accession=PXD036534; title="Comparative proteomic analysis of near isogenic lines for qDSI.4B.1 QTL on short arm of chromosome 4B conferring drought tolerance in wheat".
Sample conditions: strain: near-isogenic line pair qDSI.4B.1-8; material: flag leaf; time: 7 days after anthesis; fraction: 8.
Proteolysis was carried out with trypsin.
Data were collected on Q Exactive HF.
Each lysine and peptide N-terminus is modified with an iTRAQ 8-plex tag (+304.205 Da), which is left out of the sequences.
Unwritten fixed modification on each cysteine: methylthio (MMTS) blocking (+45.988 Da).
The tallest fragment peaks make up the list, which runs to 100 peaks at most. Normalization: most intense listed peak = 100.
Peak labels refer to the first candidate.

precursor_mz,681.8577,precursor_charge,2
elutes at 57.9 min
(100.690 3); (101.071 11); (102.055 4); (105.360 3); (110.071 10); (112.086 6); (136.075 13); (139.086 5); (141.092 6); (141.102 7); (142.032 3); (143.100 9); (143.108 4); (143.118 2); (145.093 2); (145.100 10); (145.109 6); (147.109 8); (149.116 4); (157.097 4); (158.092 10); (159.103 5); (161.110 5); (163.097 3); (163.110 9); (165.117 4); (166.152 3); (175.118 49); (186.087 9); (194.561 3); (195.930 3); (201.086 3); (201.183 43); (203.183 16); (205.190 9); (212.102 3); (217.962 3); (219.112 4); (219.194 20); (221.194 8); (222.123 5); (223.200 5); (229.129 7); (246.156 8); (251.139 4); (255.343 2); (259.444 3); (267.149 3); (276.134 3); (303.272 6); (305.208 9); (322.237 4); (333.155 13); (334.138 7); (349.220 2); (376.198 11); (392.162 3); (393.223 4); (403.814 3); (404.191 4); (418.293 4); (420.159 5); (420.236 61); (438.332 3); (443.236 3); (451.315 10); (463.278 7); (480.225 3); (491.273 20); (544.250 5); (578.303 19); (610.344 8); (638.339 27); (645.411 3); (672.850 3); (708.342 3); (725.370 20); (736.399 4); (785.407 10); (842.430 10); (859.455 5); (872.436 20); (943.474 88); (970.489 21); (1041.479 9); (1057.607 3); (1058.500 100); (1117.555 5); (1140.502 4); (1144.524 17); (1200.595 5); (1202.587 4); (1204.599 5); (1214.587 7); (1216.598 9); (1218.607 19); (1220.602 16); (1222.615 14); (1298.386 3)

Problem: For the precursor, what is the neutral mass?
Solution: 1361.701 Da, which is the difference m/z − 1.00728 multiplied by 2.

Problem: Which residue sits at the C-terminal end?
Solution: Arginine [R].

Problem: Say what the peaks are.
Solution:
175.118	y1 +R
246.156	y2 +A
393.223	y3 +F
578.303	y5 +GQ
725.370	y6 +F
872.436	y7 +F
943.474	y8 +A
420.236	b1 +D
491.273	b2 +A
638.339	b3 +F
785.407	b4 +F
842.430	b5 +G
970.489	b6 +Q
1117.555	b7 +F
158.092	y1-NH3
229.129	y2-NH3
376.198	y3-NH3
708.342	y6-NH3
463.278	a2
610.344	a3
672.850	parent-H2O²⁺
186.087	int(GQ)
219.112	int(AF)
276.134	int(QF)
333.155	int(FGQ)
404.191	int(GQFA)
480.225	int(FFGQ)
101.071	immonium Q
112.086	immonium R-NH3

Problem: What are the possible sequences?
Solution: DAFFGQFAR
How sure: almost certain
Not ruled out: -

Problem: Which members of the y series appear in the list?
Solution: y1, y2, y3, y5, y6, y7 and y8.

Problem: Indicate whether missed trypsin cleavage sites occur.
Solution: No.

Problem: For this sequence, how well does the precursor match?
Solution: The expected m/z is 681.8590, making the error -1.9 ppm.